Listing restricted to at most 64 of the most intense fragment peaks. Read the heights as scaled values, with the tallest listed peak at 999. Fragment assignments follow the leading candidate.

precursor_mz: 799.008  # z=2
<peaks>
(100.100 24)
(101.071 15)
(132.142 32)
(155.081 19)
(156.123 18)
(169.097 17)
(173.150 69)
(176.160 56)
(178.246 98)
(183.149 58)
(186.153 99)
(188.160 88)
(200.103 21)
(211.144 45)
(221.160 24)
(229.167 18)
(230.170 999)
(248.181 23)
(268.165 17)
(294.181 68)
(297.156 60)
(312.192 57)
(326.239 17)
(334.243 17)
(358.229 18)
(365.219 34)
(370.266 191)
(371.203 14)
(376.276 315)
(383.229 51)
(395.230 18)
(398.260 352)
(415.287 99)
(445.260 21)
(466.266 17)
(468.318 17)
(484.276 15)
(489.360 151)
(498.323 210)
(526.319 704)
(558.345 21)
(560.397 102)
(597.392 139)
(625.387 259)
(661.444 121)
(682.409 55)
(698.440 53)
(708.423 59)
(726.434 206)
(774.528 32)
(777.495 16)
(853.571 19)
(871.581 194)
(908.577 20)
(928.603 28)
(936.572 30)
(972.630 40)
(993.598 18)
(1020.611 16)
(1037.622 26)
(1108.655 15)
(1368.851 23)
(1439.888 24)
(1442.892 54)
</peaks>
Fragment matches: whole tag = 230.170, b3 = 526.319, b2 = 398.260, y1 = 376.276, b4 = 625.387, a3 = 498.323, b5 = 726.434, y6 = 871.581, a2 = 370.266, y2 = 489.360, a4 = 597.392, y4 = 661.444, y3 = 560.397, int. TPL-H2O = 294.181, b5-H2O = 708.423, int. PL-CO = 183.149, int. TPL = 312.192, a5 = 698.440, int. PLTA = 383.229, int. PL = 211.144, y7 = 972.630, y5 = 774.528, b7 = 936.572, b8 = 1037.622, int. AQ = 200.103, a7 = 908.577, y6-H2O = 853.571, b9 = 1108.655, Q immonium = 101.071
ID: [TMT6plex]-PAQVTPLTALK[TMT6plex]
Confidence: almost certain, 99%
PTMs: a TMT 6/10/11-plex tag on the N-terminus and a TMT 6/10/11-plex tag on K11
Calculated mass: 1596.0016 Da
Explained intensity: 79%
Bonds covered: 9 of 10
Residues the ladder does not order: P1-A2

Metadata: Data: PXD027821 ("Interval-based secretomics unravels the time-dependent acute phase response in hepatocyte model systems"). Organism: Homo sapiens. Recorded for this sample: material: secretome (cell culture supernatant). The digesting enzyme was trypsin. These spectra were measured on Q Exactive.